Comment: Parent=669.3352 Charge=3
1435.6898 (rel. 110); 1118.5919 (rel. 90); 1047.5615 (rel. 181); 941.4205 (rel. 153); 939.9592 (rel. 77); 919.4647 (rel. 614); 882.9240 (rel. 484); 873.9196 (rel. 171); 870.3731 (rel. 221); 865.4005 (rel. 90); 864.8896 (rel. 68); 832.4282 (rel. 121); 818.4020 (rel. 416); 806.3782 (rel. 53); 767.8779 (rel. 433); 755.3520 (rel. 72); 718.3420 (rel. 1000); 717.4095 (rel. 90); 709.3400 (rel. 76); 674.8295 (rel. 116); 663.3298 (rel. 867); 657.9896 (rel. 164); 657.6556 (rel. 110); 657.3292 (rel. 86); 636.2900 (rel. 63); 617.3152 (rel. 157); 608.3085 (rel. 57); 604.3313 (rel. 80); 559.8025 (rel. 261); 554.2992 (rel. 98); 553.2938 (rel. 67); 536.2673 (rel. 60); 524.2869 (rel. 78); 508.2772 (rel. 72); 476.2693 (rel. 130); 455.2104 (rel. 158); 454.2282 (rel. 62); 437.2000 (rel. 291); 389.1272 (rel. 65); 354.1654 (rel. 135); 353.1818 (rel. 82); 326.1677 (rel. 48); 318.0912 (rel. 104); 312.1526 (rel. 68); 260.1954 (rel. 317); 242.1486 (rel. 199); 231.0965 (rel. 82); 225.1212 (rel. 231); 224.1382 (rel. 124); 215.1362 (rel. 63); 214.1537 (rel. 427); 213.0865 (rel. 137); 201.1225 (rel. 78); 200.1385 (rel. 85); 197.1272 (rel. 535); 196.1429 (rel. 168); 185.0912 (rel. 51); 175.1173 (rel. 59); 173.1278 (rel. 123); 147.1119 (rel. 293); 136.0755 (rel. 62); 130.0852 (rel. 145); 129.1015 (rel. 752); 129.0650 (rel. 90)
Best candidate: QLETVSDDAKSDIQSEIK [confident]
PTMs: none
Chemical formula: C83H140N22O35
Error: -0.7 ppm
Share of listed intensity explained: 81%
Bond coverage: 15 of 17
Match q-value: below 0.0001
Protein's organism: Caenorhabditis elegans
Ion assignments:
ion	m/z
y1	147.1119
y2	260.1954
y4	476.2693
y5	604.3313
y6	717.4095
y7	832.4282
y8	919.4647
y9	1047.5615
y9 2+	524.2869
y10	1118.5919
y10 2+	559.8025
y11 2+	617.3152
y12 2+	674.8295
y13	1435.6898
y13 2+	718.3420
y14 2+	767.8779
y15 2+	818.4020
y16 2+	882.9240
b2	242.1486
y1-H2O	129.1015
y1-NH3	130.0852
y11-H2O 2+	608.3085
y13-H2O 2+	709.3400
y16-H2O 2+	873.9196
b2-H2O	224.1382
b2-NH3	225.1212
b3-H2O	353.1818
b3-NH3	354.1654
b4-H2O	454.2282
b4-NH3	455.2104
b5-H2O	553.2938
b7-H2O	755.3520
b8-H2O	870.3731
b9-H2O	941.4205
b12-H2O 2+	636.2900
b16-H2O 2+	864.8896
a2	214.1537
prec-H2O 3+	663.3298
int. TV-CO	173.1278
int. AK	200.1385
int. TV	201.1225
int. ET-H2O	213.0865
int. ET	231.0965
int. SDD	318.0912
int. SDDA	389.1272

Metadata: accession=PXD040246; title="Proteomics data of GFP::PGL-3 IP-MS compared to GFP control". Source organism: Caenorhabditis elegans. Enzymatic digestion was performed using trypsin. The mass spectrometer used was Orbitrap Exploris 480, with HCD as the fragmentation method.